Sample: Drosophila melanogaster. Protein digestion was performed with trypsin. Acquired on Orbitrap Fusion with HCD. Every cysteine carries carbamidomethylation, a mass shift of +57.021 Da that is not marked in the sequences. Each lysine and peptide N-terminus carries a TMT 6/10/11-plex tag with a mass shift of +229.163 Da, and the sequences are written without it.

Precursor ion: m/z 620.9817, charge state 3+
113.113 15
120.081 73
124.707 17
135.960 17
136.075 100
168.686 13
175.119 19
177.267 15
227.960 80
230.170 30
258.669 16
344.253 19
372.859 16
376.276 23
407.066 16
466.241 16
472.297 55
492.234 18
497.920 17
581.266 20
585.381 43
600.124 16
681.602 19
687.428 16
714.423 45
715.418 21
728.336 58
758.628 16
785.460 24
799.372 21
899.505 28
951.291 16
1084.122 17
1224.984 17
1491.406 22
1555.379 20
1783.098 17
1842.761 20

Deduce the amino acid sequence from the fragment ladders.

Since the precursor at m/z 620.9817 has charge 3+, its neutral mass is 1859.923 Da.

The y series goes from the C-terminus, and its starting value is water plus a proton (19.018):
y1 175.119: +156.101 = R
y3 466.241: +291.122 = tentatively Q + Y, order unknown
y4 581.266: +115.025 = D
y5 728.336: +147.070 = F
y6 799.372: +71.036 = A
Intact peptide (MH+) less the final y ion: 1061.56 = an unread stretch

Starting from a proton (1.007), the b series reads from the N-terminus:
b2 472.297: +471.290 = tentatively E + L/I, after taking off the terminal +229.16, order unknown
b3 585.381: +113.084 = L/I
b4 714.423: +129.042 = E
b5 785.460: +71.037 = A
b6 899.505: +114.045 = N

b 899.505 plus y 799.372 differs from the neutral mass plus two protons by 163.06 = Y

The steps fix <471.290>LEANYAFD<291.122>R, where a mass stands for residues that they leave open. Each L may be isoleucine.

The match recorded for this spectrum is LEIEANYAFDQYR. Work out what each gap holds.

471.290 Da is (+229.16)-LE, whose residues add up to 471.290.
291.122 Da is QY, whose residues add up to 291.122.
Total: 1859.926 Da calculated, 1859.923 Da from the precursor.

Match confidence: confident, 99%
Peak labels: imm(F) (120.081) | imm(Y) (136.075) | y1 (175.119) | cleaved tag (230.170) | y3 (466.241) | b2 (472.297) | y4 (581.266) | b3 (585.381) | b4 (714.423) | y5 (728.336) | b5 (785.460) | y6 (799.372) | b6 (899.505)